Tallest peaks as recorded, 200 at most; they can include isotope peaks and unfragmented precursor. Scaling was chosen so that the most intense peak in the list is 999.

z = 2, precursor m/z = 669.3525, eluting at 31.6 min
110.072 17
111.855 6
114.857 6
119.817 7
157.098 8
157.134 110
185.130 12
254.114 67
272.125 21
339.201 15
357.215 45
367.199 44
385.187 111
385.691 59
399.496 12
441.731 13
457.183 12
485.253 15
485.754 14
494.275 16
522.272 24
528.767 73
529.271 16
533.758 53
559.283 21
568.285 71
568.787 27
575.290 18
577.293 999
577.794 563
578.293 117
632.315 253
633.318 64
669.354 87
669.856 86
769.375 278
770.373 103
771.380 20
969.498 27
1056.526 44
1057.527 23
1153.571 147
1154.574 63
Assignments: 110.072: imm(H), 157.134: a2, 185.130: b2, 254.114: internal PSS-H2O, 272.125: internal PSS, 385.187: y7 2+, 385.691: y7 2+ isotope, 441.731: y8 2+, 485.253: y9 2+, 485.754: y9 2+ isotope, 522.272: internal PSSIH, 528.767: y10 2+, 529.271: y10 2+ isotope, 568.285: y11-H2O 2+, 568.787: y11-H2O 2+ isotope, 575.290: y5, 577.293: y11 2+, 577.794: y11 2+ isotope, 578.293: y11 2+ 2nd isotope, 632.315: y6, 633.318: y6 isotope, 669.354: precursor 2+, 669.856: precursor 2+ isotope, 769.375: y7, 770.373: y7 isotope, 771.380: y7 2nd isotope, 969.498: y9, 1056.526: y10, 1057.527: y10 isotope, 1153.571: y11, 1154.574: y11 isotope
Suggested sequence: AIPSSIHGSANQR
Confidence: 99%
Modified residues: none | Intensity explained: 94% | Bonds covered: 7 of 12 | Organism: Homo sapiens | Neutral mass: 1336.690 Da | Residues whose order the peaks leave open: A1-I2, S9-R13

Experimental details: The analysed material came from Homo sapiens. Fragmentation: HCD.